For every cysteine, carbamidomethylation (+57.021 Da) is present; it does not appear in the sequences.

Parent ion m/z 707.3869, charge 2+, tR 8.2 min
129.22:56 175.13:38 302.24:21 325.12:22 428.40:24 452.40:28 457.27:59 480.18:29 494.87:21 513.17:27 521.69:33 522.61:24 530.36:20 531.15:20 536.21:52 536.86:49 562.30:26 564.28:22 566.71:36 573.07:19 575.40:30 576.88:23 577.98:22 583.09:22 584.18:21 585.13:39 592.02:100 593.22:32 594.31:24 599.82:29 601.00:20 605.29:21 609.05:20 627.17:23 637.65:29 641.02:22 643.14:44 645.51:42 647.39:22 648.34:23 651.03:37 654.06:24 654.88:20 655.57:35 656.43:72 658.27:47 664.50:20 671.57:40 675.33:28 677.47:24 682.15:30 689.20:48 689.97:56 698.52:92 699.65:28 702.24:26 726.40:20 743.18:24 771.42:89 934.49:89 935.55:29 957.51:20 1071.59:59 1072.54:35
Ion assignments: 175.13 [y1]; 457.27 [y4]; 656.43 [y6]; 771.42 [y7]; 934.49 [y8]; 1071.59 [y9]; 536.21 [y9^2+]; 651.03 [y11^2+]; 480.18 [b4]; 957.51 [b8]; 592.02 [b10^2+]; 325.12 [b3-H2O]; 698.52 [prec-H2O^2+]; 935.55 [y8 isotope]; 1072.54 [y9 isotope]
Peptide candidates: {"LTQHYDAKPKGR": 0.99}
PTMs: none | Elemental formula: C62H100N20O18 | Monoisotopic mass: 1412.7524 Da | Protein's organism: Sus scrofa

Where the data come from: Origin (species): Sus scrofa domesticus. Sample conditions: strain: Duroc; material: seminal plasma extracellular vesicles; method: nano-LC C18, Orbitrap Fusion Lumos, positive mode, data-dependent acquisition. The sample was digested using trypsin. Acquired with HCD fragmentation. The fragment scans are low resolution (about ±0.5 m/z).